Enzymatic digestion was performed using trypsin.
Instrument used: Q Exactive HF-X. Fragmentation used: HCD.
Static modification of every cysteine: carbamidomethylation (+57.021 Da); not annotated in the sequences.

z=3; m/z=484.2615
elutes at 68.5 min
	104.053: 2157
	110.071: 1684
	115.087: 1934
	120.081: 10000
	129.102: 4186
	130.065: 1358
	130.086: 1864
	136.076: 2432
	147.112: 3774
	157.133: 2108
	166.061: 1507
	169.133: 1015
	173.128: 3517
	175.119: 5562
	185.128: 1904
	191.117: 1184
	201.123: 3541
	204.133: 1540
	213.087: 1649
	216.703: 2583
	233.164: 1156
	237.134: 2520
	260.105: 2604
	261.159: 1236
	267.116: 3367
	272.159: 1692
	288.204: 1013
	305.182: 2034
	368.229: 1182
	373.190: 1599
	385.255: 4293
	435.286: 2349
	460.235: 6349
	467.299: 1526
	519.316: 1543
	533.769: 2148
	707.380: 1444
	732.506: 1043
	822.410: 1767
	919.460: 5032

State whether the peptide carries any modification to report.
No reportable modification.

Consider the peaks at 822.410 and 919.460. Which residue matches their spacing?
The residue matching the gap of 97.050 is proline (P), residue mass 97.053.

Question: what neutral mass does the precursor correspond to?
1449.763 Da, from (m/z − 1.00728) × 3.

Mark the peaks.
175.119,y1+ +R
707.380,y6+
822.410,y7+ +D
919.460,y8+ +P
460.235,y8++
533.769,y9++ +F
201.123,b2+ +IS
173.128,a2+
157.133,int(IA-CO)
185.128,int(IA)
213.087,int(PD)
272.159,int(SIA)
120.081,imm F

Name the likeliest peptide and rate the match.
ISIAFPDEGAFKR
Confidence: firm

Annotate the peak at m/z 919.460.
At m/z 919.460: y8+, corresponding to the last 8 residues (PDEGAFKR), charge 1+.

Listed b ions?
b2.

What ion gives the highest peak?
Identity of m/z 120.081: imm F - the immonium ion of phenylalanine.